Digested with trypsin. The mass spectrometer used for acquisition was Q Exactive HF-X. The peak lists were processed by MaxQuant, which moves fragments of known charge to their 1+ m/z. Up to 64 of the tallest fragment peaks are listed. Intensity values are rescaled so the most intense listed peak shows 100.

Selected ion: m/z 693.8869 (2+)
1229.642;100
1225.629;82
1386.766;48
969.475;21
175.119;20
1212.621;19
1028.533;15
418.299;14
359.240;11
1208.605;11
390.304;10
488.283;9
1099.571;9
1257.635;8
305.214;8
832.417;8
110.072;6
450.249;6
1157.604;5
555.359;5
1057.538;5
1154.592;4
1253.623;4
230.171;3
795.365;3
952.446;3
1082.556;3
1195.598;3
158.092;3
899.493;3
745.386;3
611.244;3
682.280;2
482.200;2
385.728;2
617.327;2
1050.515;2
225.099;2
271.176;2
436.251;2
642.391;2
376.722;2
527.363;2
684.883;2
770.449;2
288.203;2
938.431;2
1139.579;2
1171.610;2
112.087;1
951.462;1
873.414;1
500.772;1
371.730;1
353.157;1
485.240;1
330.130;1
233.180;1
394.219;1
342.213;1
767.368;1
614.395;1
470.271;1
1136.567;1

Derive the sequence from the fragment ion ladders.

Precursor m/z 693.8869 at 2+ works out to 1385.759 Da neutral mass.

The y series goes from the C-terminus, and its starting value is water plus a proton (19.018):
y1 175.119: +156.101 = R
y2 288.203: +113.084 = L/I
y3 359.240: +71.037 = A
y4 488.283: +129.043 = E
y5 617.327: +129.044 = E
y6 745.386: +128.059 = Q
y7 832.417: +87.031 = S
y8 969.475: +137.058 = H
From the last y ion up to MH+: 417.29 = L/I with the terminal +304.21

b series | from N-terminus | start H+ (1.007):
b1 418.299: +417.292 = L/I with the terminal +304.21
b2 555.359: +137.060 = H
b3 642.391: +87.032 = S
b4 770.449: +128.058 = Q
b5 899.493: +129.044 = E
b6 1028.533: +129.040 = E
b7 1099.571: +71.038 = A
Last b ion to whole peptide (MH+, less water): 269.18 = a gap, perhaps L/I + R

[TMTpro]-IHSQEEALR is the matched peptide, and its calculated mass is 1385.759 Da. The steps do not tell L from I, so the letters chosen there are not shown by the ladders.

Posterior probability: 99%
What each peak is: 175.119 (y1); 288.203 (y2); 359.240 (y3); 488.283 (y4); 617.327 (y5); 745.386 (y6); 832.417 (y7); 969.475 (y8); 485.240 (y8^2); 418.299 (b1); 555.359 (b2); 642.391 (b3); 770.449 (b4); 385.728 (b4^2); 899.493 (b5); 450.249 (b5^2); 1028.533 (b6); 1099.571 (b7); 158.092 (y1-NH3); 271.176 (y2-NH3); 342.213 (y3-NH3); 470.271 (y4-H2O); 951.462 (y8-H2O); 952.446 (y8-NH3); 376.722 (b4-H2O^2); 390.304 (a1); 527.363 (a2); 614.395 (a3); 684.883 (prec-H2O^2); 1386.766 (prec); 330.130 (int(EEA)); 353.157 (int(HSQ)); 482.200 (int(HSQE)); 110.072 (Imm-H); 112.087 (Imm-R-NH3); 305.214 (whole tag)